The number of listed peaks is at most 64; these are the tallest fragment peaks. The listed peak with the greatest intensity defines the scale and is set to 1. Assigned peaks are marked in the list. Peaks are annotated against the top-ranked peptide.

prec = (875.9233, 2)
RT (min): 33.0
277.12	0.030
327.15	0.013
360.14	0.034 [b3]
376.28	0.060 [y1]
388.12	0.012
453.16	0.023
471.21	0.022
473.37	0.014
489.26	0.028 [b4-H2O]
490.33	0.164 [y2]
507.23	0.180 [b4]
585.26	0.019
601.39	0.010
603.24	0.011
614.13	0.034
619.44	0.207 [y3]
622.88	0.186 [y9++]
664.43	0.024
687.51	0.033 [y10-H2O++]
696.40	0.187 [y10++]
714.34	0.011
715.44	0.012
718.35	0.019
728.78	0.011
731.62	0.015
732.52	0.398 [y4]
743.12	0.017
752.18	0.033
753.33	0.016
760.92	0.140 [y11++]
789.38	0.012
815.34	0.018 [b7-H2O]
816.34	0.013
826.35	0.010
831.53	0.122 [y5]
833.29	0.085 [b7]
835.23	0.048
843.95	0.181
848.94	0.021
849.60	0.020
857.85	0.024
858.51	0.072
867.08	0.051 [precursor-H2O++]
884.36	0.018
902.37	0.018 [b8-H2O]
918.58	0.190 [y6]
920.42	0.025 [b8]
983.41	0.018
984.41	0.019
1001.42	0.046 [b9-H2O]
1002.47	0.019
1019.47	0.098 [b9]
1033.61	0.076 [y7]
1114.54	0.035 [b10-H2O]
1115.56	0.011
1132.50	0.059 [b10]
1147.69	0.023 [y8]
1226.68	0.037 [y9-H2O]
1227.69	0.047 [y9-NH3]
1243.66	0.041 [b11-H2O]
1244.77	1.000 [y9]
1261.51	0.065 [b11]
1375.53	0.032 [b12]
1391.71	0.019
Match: TEEM[Oxidation]PNDSVLENK[TMT6plex] (prob. 99%)
PTMs: oxidation on M4 and a TMT 6/10/11-plex tag on K13; Calculated mass: 1749.8294 Da; Precursor error: +1.5 ppm; Bonds covered: 11 of 12; Protein: Nuclear autoantigenic sperm protein (NASP, P49321); Location: 490-502; Organism: Homo sapiens; Residues whose order the peaks leave open: T1-E2

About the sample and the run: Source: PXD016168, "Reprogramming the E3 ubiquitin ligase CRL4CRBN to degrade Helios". Organism(s): Homo sapiens. The sample: run type: fraction series; strain: Jurkat; material: cells; health: T-cell acute lymphoblastic leukemia cell line; time: 4 hours; tmt channels: vehicle (DMSO) x3, ALV1 1 µM, ALV2 1 µM; fraction: 9. The protein sample was treated with trypsin for digestion. These are CID spectra acquired on Orbitrap Fusion Lumos. Fragment tolerance: 0.5 m/z.